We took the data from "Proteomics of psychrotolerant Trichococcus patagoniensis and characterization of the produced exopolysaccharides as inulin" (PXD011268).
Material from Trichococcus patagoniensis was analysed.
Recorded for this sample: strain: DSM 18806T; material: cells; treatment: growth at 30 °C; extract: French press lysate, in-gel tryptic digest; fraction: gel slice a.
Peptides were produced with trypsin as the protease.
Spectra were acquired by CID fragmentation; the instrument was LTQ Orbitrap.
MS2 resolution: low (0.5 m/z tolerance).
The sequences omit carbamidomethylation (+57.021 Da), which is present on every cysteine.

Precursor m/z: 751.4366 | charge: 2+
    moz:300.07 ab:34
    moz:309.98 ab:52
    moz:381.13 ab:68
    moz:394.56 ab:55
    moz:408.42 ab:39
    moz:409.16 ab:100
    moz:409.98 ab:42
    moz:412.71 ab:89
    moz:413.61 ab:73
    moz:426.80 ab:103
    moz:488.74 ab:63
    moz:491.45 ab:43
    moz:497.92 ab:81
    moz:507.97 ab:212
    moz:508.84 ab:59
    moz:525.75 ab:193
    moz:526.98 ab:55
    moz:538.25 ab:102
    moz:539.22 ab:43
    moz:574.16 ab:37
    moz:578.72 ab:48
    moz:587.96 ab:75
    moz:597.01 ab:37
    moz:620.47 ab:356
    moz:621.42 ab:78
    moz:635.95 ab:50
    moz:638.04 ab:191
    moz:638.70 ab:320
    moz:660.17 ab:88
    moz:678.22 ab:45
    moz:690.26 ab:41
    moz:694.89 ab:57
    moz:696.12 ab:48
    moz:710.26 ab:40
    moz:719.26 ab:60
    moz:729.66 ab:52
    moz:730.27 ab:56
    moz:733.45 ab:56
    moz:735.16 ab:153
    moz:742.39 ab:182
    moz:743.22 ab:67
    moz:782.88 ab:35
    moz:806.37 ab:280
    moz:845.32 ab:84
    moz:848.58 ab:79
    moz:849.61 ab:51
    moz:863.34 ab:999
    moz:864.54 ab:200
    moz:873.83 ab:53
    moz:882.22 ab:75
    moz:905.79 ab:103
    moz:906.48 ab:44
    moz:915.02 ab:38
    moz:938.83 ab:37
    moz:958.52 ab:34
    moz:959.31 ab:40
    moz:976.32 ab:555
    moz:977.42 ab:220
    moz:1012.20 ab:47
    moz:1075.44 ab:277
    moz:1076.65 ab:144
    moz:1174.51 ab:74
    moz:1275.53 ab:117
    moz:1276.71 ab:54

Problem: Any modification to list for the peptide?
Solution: No.

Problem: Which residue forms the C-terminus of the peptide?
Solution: Arginine (R).

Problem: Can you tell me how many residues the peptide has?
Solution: The peptide has 14 residues.

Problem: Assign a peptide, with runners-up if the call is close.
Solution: IITVVIGADESTKR (high)

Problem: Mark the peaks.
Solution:
m/z 300.07: a3
m/z 309.98: b3-H2O
m/z 409.16: b4-H2O
m/z 488.74: y9^2
m/z 538.25: y10^2
m/z 620.47: y5
m/z 638.70: y12^2
m/z 678.22: b7-H2O
m/z 694.89: y13^2
m/z 735.16: y6
m/z 742.39: parent-H2O^2
m/z 806.37: y7
m/z 845.32: y8-H2O
m/z 863.34: y8
m/z 882.22: b9
m/z 959.31: y9-NH3
m/z 976.32: y9
m/z 977.42: y9+i
m/z 1075.44: y10
m/z 1174.51: y11
m/z 1275.53: y12
m/z 1276.71: y12+i